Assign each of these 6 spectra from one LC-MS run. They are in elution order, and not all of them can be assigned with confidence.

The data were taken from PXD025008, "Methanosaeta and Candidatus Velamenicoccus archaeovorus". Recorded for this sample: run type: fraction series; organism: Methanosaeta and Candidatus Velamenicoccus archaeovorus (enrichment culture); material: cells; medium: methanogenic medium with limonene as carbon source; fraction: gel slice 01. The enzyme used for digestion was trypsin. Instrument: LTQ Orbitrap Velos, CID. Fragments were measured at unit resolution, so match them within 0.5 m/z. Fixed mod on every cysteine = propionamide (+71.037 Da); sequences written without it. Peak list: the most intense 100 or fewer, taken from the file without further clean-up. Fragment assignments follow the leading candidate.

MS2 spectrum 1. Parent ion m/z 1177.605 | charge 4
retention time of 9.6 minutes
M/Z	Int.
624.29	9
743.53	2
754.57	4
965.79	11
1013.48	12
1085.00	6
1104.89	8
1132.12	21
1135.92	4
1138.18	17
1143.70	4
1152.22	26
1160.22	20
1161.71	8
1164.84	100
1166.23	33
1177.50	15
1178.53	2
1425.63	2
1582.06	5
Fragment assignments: nothing assigned
Hits: none found

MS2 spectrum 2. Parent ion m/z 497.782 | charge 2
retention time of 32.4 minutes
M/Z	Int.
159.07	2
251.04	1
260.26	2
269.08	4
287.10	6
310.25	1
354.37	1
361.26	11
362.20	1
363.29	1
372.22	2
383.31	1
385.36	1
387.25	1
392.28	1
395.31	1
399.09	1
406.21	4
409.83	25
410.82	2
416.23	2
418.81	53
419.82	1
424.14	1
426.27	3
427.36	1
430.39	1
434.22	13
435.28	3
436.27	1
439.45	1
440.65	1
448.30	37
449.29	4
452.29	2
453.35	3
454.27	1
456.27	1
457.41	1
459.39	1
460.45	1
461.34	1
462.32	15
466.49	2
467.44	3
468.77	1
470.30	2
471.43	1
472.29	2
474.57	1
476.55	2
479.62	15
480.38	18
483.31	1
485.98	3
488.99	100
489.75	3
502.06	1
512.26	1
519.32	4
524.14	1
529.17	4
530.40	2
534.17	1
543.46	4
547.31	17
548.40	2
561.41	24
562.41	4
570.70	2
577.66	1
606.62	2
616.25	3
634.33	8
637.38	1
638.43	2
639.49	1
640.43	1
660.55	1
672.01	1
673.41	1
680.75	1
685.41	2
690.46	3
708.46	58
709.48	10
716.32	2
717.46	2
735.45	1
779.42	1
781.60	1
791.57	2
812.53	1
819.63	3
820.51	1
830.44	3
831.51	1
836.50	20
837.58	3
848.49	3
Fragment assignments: nothing assigned
Hits: unassigned

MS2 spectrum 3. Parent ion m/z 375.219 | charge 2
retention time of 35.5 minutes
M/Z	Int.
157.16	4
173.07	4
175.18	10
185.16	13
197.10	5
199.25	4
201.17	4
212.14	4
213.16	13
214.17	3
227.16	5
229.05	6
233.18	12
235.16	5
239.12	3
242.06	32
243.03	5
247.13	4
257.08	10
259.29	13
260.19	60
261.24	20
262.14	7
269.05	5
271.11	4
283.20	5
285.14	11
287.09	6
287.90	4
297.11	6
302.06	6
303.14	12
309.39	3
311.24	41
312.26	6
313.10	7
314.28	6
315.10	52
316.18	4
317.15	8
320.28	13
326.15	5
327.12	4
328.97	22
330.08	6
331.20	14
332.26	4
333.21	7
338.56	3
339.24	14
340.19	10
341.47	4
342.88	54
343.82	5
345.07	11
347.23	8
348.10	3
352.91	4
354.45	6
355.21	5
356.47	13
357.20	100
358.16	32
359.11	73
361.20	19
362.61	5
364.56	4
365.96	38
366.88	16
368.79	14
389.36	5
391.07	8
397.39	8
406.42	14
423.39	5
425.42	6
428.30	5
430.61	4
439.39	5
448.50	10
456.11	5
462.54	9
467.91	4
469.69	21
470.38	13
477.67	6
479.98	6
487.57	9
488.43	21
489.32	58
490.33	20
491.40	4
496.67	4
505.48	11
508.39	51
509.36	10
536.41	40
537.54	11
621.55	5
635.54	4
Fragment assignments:
ion	m/z
b4-H2O or y3-H2O	357.20
y5++	311.24
parent-H2O++	365.96
b5	488.43
y1	175.18
Hits:
  AGVFLSR - weak

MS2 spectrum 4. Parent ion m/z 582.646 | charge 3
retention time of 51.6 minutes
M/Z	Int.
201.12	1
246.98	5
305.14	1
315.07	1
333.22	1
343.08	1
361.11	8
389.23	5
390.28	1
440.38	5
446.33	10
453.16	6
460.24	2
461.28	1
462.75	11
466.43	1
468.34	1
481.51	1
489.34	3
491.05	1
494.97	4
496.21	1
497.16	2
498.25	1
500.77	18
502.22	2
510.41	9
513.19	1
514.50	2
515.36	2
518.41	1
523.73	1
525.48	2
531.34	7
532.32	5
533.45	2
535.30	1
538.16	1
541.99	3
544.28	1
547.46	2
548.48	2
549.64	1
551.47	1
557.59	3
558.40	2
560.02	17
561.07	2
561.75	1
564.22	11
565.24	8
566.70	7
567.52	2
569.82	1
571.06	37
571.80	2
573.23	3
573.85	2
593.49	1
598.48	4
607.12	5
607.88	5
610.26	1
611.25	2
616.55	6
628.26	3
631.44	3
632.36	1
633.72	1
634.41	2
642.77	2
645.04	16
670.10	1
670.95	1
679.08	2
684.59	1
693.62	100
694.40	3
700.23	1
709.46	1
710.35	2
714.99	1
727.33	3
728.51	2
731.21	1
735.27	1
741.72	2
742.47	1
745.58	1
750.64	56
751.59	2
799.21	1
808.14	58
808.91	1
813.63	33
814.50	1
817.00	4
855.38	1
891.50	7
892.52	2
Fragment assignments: nothing assigned
Hits: not identified

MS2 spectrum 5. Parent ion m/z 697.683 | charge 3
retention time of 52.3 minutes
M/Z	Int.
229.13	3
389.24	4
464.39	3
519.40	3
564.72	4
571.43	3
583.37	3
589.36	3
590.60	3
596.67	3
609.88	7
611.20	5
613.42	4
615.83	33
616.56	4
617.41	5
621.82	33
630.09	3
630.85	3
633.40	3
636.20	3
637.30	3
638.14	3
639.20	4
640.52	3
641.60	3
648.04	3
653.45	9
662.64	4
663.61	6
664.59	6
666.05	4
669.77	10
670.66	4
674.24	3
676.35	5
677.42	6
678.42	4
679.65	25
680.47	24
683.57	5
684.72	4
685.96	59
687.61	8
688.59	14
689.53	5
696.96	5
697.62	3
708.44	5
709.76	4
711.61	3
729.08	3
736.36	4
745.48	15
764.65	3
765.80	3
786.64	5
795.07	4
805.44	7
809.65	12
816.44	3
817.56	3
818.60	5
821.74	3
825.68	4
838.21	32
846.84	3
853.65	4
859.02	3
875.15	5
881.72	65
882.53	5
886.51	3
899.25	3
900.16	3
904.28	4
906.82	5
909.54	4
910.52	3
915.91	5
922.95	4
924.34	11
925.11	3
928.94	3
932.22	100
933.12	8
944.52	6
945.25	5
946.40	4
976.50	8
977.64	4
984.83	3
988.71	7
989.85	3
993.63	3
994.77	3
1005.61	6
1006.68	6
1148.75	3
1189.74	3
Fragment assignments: nothing assigned
Hits: no reliable match

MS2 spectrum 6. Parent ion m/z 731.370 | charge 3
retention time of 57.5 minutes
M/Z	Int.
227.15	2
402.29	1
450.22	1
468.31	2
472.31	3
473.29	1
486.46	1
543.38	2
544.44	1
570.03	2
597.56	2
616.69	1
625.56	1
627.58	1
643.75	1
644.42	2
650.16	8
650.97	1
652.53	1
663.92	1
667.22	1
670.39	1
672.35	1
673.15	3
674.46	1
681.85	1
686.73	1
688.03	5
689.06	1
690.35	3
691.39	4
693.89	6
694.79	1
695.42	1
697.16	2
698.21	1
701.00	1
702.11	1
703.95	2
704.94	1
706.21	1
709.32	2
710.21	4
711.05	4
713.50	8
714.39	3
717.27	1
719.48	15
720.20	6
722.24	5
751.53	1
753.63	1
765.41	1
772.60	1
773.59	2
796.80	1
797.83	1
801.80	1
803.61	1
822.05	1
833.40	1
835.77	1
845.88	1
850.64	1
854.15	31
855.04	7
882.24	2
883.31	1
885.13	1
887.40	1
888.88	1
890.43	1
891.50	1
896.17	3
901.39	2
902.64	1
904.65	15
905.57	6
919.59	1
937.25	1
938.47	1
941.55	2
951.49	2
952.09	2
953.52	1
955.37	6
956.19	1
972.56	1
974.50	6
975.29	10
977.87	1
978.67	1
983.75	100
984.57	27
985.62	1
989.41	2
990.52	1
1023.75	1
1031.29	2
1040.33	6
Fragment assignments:
ion	m/z
y17++	983.75
y14++	854.15
y15++	904.65
y17-NH3++	975.29
y17-H2O++	974.50
y18++	1040.33
b5-H2O	468.31
Hits:
  ILGTTPENIAM(ox)AEDRELFR - strong